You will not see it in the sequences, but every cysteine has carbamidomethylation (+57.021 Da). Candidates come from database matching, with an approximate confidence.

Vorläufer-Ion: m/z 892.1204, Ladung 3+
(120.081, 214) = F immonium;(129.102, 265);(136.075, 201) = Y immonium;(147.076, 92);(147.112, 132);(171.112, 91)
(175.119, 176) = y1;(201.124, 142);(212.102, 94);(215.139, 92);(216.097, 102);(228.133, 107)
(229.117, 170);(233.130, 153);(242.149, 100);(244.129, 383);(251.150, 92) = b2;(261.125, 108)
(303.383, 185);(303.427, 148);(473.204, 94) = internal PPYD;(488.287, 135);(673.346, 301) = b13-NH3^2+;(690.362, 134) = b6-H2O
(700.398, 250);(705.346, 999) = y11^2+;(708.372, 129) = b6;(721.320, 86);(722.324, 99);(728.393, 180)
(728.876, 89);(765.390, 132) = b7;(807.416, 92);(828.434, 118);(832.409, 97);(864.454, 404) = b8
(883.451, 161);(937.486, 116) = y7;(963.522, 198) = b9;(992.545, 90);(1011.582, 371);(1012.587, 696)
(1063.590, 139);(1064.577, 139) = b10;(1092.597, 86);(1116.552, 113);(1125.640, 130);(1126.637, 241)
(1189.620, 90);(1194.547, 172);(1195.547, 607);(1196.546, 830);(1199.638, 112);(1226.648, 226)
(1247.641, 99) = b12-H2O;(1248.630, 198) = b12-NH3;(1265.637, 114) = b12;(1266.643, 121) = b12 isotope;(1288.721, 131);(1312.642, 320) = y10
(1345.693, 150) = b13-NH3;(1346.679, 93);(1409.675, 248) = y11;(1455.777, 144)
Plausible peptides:
- LHENTIGVVTNSPPYDFQM(ox)LNLR | probable, 90%
Mods: oxidation on M19
Chemical formula: C118H184N32O37S
Precursor mass error: +6.5 ppm
Share of listed intensity explained: 37%
Bonds covered: 10 of 22
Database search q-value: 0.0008
Observed mass: 2673.339 Da
Residues the ladder does not order: L1-H2, E3-I6, N11-S12, P14-D16, F17-L22

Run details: Digestion enzyme: trypsin. MS2 fragmentation method: HCD.